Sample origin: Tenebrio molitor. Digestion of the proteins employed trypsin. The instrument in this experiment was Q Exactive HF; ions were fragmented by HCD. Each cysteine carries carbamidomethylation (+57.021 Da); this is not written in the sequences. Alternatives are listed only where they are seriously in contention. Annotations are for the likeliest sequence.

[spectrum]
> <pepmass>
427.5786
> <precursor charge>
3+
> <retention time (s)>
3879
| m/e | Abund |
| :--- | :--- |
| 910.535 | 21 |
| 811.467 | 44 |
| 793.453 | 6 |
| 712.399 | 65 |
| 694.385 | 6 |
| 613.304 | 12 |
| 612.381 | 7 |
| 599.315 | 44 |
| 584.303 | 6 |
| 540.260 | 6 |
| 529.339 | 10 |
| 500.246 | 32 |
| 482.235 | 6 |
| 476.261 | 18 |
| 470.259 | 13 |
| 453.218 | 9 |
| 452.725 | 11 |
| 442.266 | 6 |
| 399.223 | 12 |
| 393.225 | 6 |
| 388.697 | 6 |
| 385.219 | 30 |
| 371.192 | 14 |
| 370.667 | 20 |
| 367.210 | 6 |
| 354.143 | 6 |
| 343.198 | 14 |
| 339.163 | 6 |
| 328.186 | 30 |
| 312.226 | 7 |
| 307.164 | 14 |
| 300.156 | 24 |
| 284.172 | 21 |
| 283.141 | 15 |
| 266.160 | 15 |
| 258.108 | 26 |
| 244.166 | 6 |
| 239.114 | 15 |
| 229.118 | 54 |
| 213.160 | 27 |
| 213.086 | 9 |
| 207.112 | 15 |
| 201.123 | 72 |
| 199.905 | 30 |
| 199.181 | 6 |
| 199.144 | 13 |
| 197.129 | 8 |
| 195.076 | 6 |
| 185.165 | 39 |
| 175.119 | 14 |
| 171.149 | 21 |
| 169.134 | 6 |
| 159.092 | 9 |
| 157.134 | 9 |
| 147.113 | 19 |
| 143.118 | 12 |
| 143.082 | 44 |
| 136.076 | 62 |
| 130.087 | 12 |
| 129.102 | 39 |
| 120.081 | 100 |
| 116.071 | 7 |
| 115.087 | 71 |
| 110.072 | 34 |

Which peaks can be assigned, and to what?
115.087 [a2]; 712.399 [y6]; 599.315 [y5]; 811.467 [y7]; 143.082 [b2]; 129.102 [y1-18]; 110.072 [imm H]; 500.246 [y4]; 385.219 [y3]; 328.186 [int DIV]; 258.108 [b3]; 300.156 [int ADI]; 910.535 [y8]; 284.172 [y2]; 147.113 [y1]; 266.160 [y2-18]; 343.198 [a4]; 371.192 [b4]; 470.259 [b5]; 130.087 [y1-17]; 399.223 [int ADIV]; 312.226 [int IVV]; 442.266 [a5]; 482.235 [y4-18]; 367.210 [y3-18]; 354.143 [int DTH]; 793.453 [y7-18]; 694.385 [y6-18]

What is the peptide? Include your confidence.
AADIVVLVDTHK, 0.99

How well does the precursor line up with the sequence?
The expected m/z is 427.5785, making the error +0.3 ppm.